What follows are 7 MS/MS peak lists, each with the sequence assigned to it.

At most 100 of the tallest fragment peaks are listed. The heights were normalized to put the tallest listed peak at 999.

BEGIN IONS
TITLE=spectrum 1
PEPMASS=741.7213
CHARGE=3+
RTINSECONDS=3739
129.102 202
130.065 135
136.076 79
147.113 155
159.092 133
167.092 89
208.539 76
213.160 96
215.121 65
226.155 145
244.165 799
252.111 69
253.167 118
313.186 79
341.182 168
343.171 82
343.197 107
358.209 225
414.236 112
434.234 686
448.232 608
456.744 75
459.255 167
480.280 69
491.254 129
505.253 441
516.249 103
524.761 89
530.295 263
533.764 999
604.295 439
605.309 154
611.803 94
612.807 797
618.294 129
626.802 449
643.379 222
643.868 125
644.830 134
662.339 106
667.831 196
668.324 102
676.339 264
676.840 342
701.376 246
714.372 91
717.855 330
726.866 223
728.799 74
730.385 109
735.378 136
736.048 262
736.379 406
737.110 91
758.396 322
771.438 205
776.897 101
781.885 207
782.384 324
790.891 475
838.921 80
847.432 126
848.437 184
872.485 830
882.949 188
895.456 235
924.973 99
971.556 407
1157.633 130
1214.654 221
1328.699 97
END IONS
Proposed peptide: LRGTLC[Carbamidomethyl]GHNGWVTQIATNPK [0.99]
Formula: C96H155N31O28S | Precursor error: +1.9 ppm | Bonds covered: 14 of 19 | Protein: Small ribosomal subunit protein RACK1 (LOC113499550, A0A7E5W5F8) | Order not shown by the fragments: L1-C6
What each peak is: y1-H2O+ = 129.102 | y1+ = 147.113 | immonium W = 159.092 | y2-H2O+ = 226.155 | y2+ = 244.165 | HN internal = 252.111 | b2-NH3+ = 253.167 | y6-H2O++ = 313.186 | y3-NH3+ = 341.182 | TQI internal = 343.197 | y3+ = 358.209 | TQIA internal = 414.236 | b8++ = 448.232 | y4+ = 459.255 | b9++ = 505.253 | b10-H2O++ = 524.761 | y5+ = 530.295 | b10++ = 533.764 | b11-NH3++ = 618.294 | b11++ = 626.802 | y6+ = 643.379 | b12-NH3++ = 667.831 | b12++ = 676.339 | b12++ isotope = 676.840 | b6+ = 701.376 | b13-H2O++ = 717.855 | b13++ = 726.866 | precursor-NH3+++ = 736.048 | precursor-NH3+++ isotope = 736.379 | b7+ = 758.396 | y7+ = 771.438 | b14-H2O++ = 781.885 | b14-NH3++ = 782.384 | b14++ = 790.891 | b15-NH3++ = 838.921 | b15++ = 847.432 | y8+ = 872.485 | b16++ = 882.949 | b8+ = 895.456 | b17-NH3++ = 924.973 | y9+ = 971.556 | y10+ = 1157.633 | y11+ = 1214.654 | y12+ = 1328.699

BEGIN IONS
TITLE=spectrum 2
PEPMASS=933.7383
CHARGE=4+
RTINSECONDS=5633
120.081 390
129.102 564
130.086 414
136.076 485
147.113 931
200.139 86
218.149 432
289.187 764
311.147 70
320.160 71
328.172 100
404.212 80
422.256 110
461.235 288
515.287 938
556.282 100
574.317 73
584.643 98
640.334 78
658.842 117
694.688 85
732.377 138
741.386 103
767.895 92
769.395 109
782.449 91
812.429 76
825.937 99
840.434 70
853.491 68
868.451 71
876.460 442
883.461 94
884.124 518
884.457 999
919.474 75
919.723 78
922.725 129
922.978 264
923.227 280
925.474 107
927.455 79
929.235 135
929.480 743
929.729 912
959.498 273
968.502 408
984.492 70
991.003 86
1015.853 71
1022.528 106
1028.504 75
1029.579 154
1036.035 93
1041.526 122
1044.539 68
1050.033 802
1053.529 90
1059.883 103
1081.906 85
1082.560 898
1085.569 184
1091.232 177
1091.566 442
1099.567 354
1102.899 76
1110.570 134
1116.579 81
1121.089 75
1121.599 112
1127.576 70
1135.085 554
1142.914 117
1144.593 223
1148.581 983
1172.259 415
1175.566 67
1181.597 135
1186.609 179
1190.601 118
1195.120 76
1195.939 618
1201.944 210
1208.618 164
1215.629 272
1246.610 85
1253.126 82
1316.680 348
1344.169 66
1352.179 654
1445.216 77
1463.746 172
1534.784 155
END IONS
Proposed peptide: NGRVEIIANDQGNRITPSYVAFTADGERLIGDAAK [0.90]
Formula: C160H259N49O54 | Precursor error: +5.7 ppm | Bonds covered: 23 of 34 | Order not shown by the fragments: N1-R3, V4-E5, N9-D10, Q11-R14, P17-S18, G26-E27, R28-L29
What each peak is: immonium F = 120.081 | y1-H2O+ = 129.102 | y1-NH3+ = 130.086 | immonium Y = 136.076 | y1+ = 147.113 | y2-H2O+ = 200.139 | y2+ = 218.149 | y3+ = 289.187 | b3-NH3+ = 311.147 | AFT internal = 320.160 | b3+ = 328.172 | y4+ = 404.212 | y8++ = 422.256 | y5+ = 461.235 | y10++ = 515.287 | b5+ = 556.282 | y6+ = 574.317 | b16+++ = 584.643 | y13++ = 658.842 | y20+++ = 694.688 | y14++ = 732.377 | y15++ = 767.895 | b14++ = 769.395 | b7+ = 782.449 | b15++ = 825.937 | b8+ = 853.491 | b16++ = 876.460 | y25+++ = 884.124 | y25+++ isotope = 884.457 | precursor-H2O++++ = 929.235 | precursor-NH3++++ = 929.480 | precursor-NH3++++ isotope = 929.729 | b18-H2O++ = 959.498 | b18++ = 968.502 | y19++ = 991.003 | y20++ = 1041.526 | b19++ = 1050.033 | b29+++ = 1053.529 | b10+ = 1082.560 | b30+++ = 1091.232 | b30+++ isotope = 1091.566 | b20++ = 1099.567 | y11-NH3+ = 1127.576 | b21++ = 1135.085 | y11+ = 1144.593 | b32+++ = 1148.581 | b33+++ = 1172.259 | b34+++ = 1195.939 | b22++ = 1208.618 | y12+ = 1215.629 | y13+ = 1316.680 | b25++ = 1352.179 | b27++ = 1445.216 | y14+ = 1463.746 | y15+ = 1534.784

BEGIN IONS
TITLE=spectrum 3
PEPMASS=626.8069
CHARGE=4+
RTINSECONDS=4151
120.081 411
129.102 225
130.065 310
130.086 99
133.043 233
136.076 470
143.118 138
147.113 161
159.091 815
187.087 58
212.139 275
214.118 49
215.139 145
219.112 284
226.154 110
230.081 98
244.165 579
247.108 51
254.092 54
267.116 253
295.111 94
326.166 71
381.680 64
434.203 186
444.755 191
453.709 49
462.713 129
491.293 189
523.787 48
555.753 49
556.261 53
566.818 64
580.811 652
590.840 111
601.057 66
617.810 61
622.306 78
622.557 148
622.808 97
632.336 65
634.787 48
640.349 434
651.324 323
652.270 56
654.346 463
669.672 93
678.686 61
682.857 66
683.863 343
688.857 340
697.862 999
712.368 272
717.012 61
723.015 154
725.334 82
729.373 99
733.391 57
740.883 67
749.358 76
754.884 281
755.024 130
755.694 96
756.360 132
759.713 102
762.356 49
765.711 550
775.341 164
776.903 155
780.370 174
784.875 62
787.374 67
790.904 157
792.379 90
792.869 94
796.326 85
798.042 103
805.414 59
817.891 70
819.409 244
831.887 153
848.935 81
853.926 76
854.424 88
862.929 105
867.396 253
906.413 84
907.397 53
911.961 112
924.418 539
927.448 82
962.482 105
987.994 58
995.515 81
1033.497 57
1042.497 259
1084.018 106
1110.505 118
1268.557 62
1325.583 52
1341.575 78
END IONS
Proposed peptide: YRALRLDTGNFSWGSEC[Carbamidomethyl]STRK [0.99]
Formula: C107H166N34O34S | Precursor error: -1.7 ppm | Bonds covered: 11 of 20 | Order not shown by the fragments: Y1-D7, T8-G9, S18-R20
What each peak is: immonium F = 120.081 | y1-H2O+ = 129.102 | y1-NH3+ = 130.086 | immonium C(cam) = 133.043 | immonium Y = 136.076 | y1+ = 147.113 | immonium W = 159.091 | y5++ = 326.166 | y6-H2O++ = 381.680 | y7++ = 434.203 | b7++ = 444.755 | y8-H2O++ = 453.709 | y8++ = 462.713 | y4+ = 491.293 | b9++ = 523.787 | y9++ = 555.753 | b10++ = 580.811 | precursor-H2O++++ = 622.306 | precursor-NH3++++ = 622.557 | precursor-NH3++++ isotope = 622.808 | y5+ = 651.324 | b11++ = 654.346 | b12-H2O++ = 688.857 | b12++ = 697.862 | y6-H2O+ = 762.356 | y6+ = 780.370 | b13++ = 790.904 | b14++ = 819.409 | b15-H2O++ = 853.926 | b15-H2O++ isotope = 854.424 | b15++ = 862.929 | y7+ = 867.396 | y8-H2O+ = 906.413 | y8-NH3+ = 907.397 | y8+ = 924.418 | b16++ = 927.448 | y19-H2O++ = 1084.018 | y9+ = 1110.505

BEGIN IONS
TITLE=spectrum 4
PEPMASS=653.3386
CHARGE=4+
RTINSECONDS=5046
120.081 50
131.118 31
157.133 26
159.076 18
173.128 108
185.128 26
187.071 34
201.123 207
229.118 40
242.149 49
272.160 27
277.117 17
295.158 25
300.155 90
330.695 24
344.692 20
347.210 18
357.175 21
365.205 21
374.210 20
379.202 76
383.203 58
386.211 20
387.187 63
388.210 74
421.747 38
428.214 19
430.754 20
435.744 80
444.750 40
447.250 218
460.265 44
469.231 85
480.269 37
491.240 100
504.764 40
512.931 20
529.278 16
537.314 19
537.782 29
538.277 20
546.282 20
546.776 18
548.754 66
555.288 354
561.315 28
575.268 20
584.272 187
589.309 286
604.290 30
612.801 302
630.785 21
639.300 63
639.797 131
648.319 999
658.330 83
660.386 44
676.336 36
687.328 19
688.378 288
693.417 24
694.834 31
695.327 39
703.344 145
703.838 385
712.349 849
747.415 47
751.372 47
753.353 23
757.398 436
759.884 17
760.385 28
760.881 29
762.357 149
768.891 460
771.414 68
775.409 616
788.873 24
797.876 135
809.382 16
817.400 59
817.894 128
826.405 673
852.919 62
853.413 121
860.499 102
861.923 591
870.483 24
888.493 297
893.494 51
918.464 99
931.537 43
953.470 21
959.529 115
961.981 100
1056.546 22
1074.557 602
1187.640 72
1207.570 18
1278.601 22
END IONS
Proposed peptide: GRVFEVSLADLQADTDAERSFRK [0.99]
Formula: C112H180N34O38 | Precursor error: +2.1 ppm | Bonds covered: 15 of 22 | Protein: Small ribosomal subunit protein eS1 (LOC113498677, A0A7E5W2S7) | Order not shown by the fragments: G1-F4, A17-E18, S20-K23
What each peak is: immonium F = 120.081 | LA-CO internal = 157.133 | AD-CO internal = 159.076 | SL-CO internal = 173.128 | LA internal = 185.128 | AD internal = 187.071 | SL internal = 201.123 | EV internal = 229.118 | LQ internal = 242.149 | SLA internal = 272.160 | FE internal = 277.117 | b5++ = 295.158 | LAD internal = 300.155 | b6++ = 344.692 | y5++ = 347.210 | DLQ internal = 357.175 | b7-H2O++ = 379.202 | SLAD internal = 387.187 | b7++ = 388.210 | ADLQ internal = 428.214 | b8-H2O++ = 435.744 | b8++ = 444.750 | y7++ = 447.250 | b4+ = 460.265 | b9++ = 480.269 | y8++ = 504.764 | y13+++ = 512.931 | y4+ = 537.314 | b10++ = 537.782 | y9-H2O++ = 546.282 | y9-NH3++ = 546.776 | y9++ = 555.288 | a5+ = 561.315 | b5+ = 589.309 | y10-NH3++ = 604.290 | y10++ = 612.801 | y11++ = 648.319 | a6+ = 660.386 | b6+ = 688.378 | y5+ = 693.417 | y12-H2O++ = 703.344 | y12-NH3++ = 703.838 | y12++ = 712.349 | a7+ = 747.415 | b7-H2O+ = 757.398 | y13-H2O++ = 759.884 | y13-NH3++ = 760.385 | y13-NH3++ isotope = 760.881 | y13++ = 768.891 | b7+ = 775.409 | y14-H2O++ = 817.400 | y14-NH3++ = 817.894 | y14++ = 826.405 | y15-H2O++ = 852.919 | y15-NH3++ = 853.413 | a8+ = 860.499 | y15++ = 861.923 | b8-H2O+ = 870.483 | b8+ = 888.493 | y7+ = 893.494 | y16++ = 918.464 | a9+ = 931.537 | y17-NH3++ = 953.470 | b9+ = 959.529 | y17++ = 961.981 | b10-H2O+ = 1056.546 | b10+ = 1074.557 | b11+ = 1187.640 | y10-NH3+ = 1207.570 | y11-NH3+ = 1278.601

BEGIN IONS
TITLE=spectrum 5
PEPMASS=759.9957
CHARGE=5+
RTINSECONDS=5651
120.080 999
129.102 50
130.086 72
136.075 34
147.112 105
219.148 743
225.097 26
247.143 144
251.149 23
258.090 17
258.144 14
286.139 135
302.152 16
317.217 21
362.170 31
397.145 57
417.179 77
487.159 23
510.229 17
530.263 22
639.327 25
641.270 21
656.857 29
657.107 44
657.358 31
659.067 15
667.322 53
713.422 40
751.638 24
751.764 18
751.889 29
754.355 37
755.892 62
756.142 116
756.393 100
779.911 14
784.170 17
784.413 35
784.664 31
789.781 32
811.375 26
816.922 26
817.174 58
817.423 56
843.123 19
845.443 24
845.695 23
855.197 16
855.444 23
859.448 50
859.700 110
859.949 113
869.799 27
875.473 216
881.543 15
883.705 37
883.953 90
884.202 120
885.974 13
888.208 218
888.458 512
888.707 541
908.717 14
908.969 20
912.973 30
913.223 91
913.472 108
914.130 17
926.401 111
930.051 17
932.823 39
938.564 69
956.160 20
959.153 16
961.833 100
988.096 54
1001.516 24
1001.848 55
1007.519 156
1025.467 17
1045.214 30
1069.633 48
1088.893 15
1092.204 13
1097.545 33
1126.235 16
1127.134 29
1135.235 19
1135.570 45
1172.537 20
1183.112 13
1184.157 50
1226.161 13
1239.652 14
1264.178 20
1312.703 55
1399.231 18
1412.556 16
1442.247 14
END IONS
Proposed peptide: FVDGLMIHSGDPC[Carbamidomethyl]NDYVNTATRHVLLRQGVLGIK [0.99]
Formula: C166H267N49O49S2 | Precursor error: +1.9 ppm | Bonds covered: 17 of 33 | Order not shown by the fragments: F1-V2, G4-L5, G10-D11, T19-L31, G32-I33
What each peak is: immonium F = 120.080 | y1-H2O+ = 129.102 | y1-NH3+ = 130.086 | immonium Y = 136.075 | y1+ = 147.112 | a2+ = 219.148 | HS internal = 225.097 | b2+ = 247.143 | IH internal = 251.149 | PC[Carbamidomethyl] internal = 258.090 | DGL internal = 286.139 | GLM internal = 302.152 | y3+ = 317.217 | b3+ = 362.170 | HSGD internal = 397.145 | DGLM internal = 417.179 | DPC[Carbamidomethyl]N internal = 487.159 | y18+++ = 659.067 | y19+++ = 713.422 | y20+++ = 751.764 | precursor-H2O^5 = 756.393 | y21+++ = 789.781 | y22+++ = 843.123 | y23+++ = 875.473 | y16++ = 881.543 | y17-NH3++ = 930.051 | y25+++ = 932.823 | y17++ = 938.564 | y26+++ = 961.833 | y18++ = 988.096 | y27+++ = 1007.519 | y28+++ = 1045.214 | y19++ = 1069.633 | y29+++ = 1088.893 | y20++ = 1127.134 | b11+ = 1172.537 | y21++ = 1184.157 | y22++ = 1264.178 | y23++ = 1312.703 | y26++ = 1442.247

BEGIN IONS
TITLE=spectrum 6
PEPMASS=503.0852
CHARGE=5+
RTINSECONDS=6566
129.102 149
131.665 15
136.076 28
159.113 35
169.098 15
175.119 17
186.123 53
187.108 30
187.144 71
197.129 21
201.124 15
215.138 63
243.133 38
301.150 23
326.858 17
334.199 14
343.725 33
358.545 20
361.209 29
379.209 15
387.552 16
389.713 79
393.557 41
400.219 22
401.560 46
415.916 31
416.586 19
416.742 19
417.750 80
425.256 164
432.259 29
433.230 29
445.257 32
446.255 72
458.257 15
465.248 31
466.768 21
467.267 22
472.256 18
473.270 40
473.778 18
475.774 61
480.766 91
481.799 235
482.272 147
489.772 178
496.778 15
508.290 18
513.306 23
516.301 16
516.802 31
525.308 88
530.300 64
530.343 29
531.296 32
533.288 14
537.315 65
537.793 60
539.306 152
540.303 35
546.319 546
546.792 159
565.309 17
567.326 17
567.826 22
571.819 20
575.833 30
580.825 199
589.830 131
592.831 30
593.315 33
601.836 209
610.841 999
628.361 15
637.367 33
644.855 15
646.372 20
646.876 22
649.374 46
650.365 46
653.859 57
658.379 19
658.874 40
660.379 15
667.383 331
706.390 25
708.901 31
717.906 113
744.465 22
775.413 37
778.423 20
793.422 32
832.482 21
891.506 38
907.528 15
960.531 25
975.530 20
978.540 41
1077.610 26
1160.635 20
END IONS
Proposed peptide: GKDVIHQLSVTLEELYRGAVRK [0.99]
Formula: C111H187N33O33 | Precursor error: -2.9 ppm | Bonds covered: 16 of 21 | Protein: DnaJ homolog subfamily A member 1 (LOC113500490, A0A7E5W8U8) | Order not shown by the fragments: G1-K2, G18-K22
What each peak is: y1-H2O+ = 129.102 | immonium Y = 136.076 | SV-CO internal = 159.113 | b2-NH3+ = 169.098 | b2+ = 186.123 | SV internal = 187.108 | TL-CO internal = 187.144 | TL-H2O internal = 197.129 | LS internal = 201.124 | TL internal = 215.138 | LE internal = 243.133 | b3+ = 301.150 | y6++ = 343.725 | IHQ internal = 379.209 | b7++ = 389.713 | b11+++ = 393.557 | b4+ = 400.219 | y7-NH3++ = 416.742 | y7++ = 425.256 | y11+++ = 445.257 | b8++ = 446.255 | DVIH internal = 465.248 | b9-H2O++ = 480.766 | y8++ = 481.799 | b9++ = 489.772 | b5+ = 513.306 | b10-H2O++ = 530.300 | y5+ = 530.343 | y9-H2O++ = 537.315 | b10++ = 539.306 | y9++ = 546.319 | b11-H2O++ = 580.825 | b11++ = 589.830 | y10-H2O++ = 601.836 | y10++ = 610.841 | b12-H2O++ = 637.367 | b12++ = 646.372 | b12++ isotope = 646.876 | b6+ = 650.365 | y11-H2O++ = 658.379 | y11-NH3++ = 658.874 | y11++ = 667.383 | y12-H2O++ = 708.901 | y12++ = 717.906 | b14++ = 775.413 | b7+ = 778.423 | y7-NH3+ = 832.482 | b8+ = 891.506 | b9-H2O+ = 960.531 | b9+ = 978.540 | b10+ = 1077.610 | b11-H2O+ = 1160.635

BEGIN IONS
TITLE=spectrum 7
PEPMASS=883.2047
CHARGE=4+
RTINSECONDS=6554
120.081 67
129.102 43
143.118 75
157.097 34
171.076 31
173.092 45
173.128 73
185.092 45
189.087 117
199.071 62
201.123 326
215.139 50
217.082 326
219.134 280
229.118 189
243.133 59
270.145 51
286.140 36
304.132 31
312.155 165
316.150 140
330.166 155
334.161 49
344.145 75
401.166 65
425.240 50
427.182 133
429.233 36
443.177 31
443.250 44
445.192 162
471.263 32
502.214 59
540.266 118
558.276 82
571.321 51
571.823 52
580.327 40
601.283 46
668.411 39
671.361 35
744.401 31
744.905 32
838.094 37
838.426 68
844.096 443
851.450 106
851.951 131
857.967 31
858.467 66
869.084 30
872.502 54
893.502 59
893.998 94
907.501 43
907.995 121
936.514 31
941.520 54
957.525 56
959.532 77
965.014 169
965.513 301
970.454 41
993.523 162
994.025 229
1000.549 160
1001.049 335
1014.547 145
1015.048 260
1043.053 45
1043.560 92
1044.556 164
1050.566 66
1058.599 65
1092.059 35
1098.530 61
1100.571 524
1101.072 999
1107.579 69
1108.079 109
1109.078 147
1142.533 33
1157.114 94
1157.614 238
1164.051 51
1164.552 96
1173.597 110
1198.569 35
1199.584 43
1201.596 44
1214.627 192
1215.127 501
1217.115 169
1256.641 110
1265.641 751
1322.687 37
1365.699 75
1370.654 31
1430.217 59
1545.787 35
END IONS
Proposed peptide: DIDTLIESLPSEESSTELQVQSLRRLEAENK [0.90]
Formula: C148H249N41O58 | Precursor error: +2.9 ppm | Bonds covered: 13 of 30 | Protein: Mediator of RNA polymerase II transcription subunit 21 (LOC113502762, A0A7E5WHK8) | Order not shown by the fragments: D1-I2, S8-L9, T16-K31
What each peak is: y1-H2O+ = 129.102 | a2+ = 201.123 | b2+ = 229.118 | IDT-H2O internal = 312.155 | a3+ = 316.150 | IDT internal = 330.166 | b3+ = 344.145 | b4-H2O+ = 427.182 | PSEE internal = 443.177 | IDTL internal = 443.250 | b4+ = 445.192 | b5-H2O+ = 540.266 | b5+ = 558.276 | b6+ = 671.361 | y22+++ = 844.096 | y16++ = 957.525 | y17++ = 1001.049 | y18++ = 1044.556 | y19-NH3++ = 1100.571 | y19-NH3++ isotope = 1101.072 | y19++ = 1109.078 | y20++ = 1173.597 | y21++ = 1217.115 | y22-H2O++ = 1256.641 | y22++ = 1265.641 | y24++ = 1365.699 | y25++ = 1430.217

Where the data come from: Species: Trichoplusia ni. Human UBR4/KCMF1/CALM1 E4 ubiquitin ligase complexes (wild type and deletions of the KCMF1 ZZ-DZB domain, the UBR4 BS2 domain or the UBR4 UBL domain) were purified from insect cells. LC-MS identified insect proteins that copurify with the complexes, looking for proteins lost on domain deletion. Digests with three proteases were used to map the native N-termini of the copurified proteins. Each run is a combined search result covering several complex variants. Sample conditions: strain: High Five cells; material: purified recombinant human UBR4/KCMF1/CALM1 complex with copurified insect proteins; extract: HisTrap affinity and size-exclusion purification. The protein sample was treated with trypsin for digestion. The instrument was Orbitrap Exploris 480, and the fragmentation method was HCD.